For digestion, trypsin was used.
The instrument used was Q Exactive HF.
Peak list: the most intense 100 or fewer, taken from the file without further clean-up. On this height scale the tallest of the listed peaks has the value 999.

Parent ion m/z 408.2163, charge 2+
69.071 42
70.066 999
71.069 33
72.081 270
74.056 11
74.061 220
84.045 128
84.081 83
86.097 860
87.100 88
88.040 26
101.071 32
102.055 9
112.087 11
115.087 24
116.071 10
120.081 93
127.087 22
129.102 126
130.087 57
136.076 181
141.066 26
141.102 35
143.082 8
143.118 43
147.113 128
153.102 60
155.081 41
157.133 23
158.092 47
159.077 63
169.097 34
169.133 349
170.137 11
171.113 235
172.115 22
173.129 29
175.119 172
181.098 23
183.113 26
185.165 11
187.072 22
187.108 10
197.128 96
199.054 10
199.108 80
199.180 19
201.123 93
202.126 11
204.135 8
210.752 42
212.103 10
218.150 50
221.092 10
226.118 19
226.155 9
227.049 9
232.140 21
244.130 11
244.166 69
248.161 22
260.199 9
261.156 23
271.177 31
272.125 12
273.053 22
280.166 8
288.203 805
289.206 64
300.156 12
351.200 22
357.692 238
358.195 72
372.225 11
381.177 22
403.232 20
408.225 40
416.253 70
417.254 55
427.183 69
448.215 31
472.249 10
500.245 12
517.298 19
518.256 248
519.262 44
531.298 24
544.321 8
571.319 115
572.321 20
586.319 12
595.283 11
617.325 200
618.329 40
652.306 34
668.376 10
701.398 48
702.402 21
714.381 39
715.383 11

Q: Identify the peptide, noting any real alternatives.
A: TPVS[Formyl]DLR
ID confidence: 0.90

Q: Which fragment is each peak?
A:
| m/z | ion |
|---|---|
| 70.066 | Imm-P |
| 86.097 | Imm-L/I |
| 288.203 | y2 |
| 169.133 | internal-PV-CO |
| 72.081 | Imm-V |
| 518.256 | y4 |
| 357.692 | y6^2 |
| 171.113 | a2 |
| 74.061 | a1 |
| 617.325 | y5 |
| 175.119 | y1 |
| 197.128 | internal-PV |
| 87.100 | Imm-L/I 13C |
| 199.108 | b2 |
| 358.195 | y6^2 13C |
| 427.183 | internal-PVS[Formyl]D |
| 289.206 | y2 13C |
| 158.092 | y1-NH3 |
| 519.262 | y4 13C |
| 618.329 | y5 13C |
| 714.381 | y6 |
| 71.069 | Imm-P 13C |
| 271.177 | y2-NH3 |
| 88.040 | Imm-D |
| 181.098 | b2-H2O |
| 172.115 | a2 13C |
| 403.232 | y3 |
| 500.245 | y4-H2O |
| 715.383 | y6 13C |
| 112.087 | Imm-R-NH3 |
| 170.137 | internal-PV-CO 13C |
| 280.166 | b3-H2O |

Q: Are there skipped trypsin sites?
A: No.

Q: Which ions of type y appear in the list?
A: y1, y2, y3, y4, y5 and y6.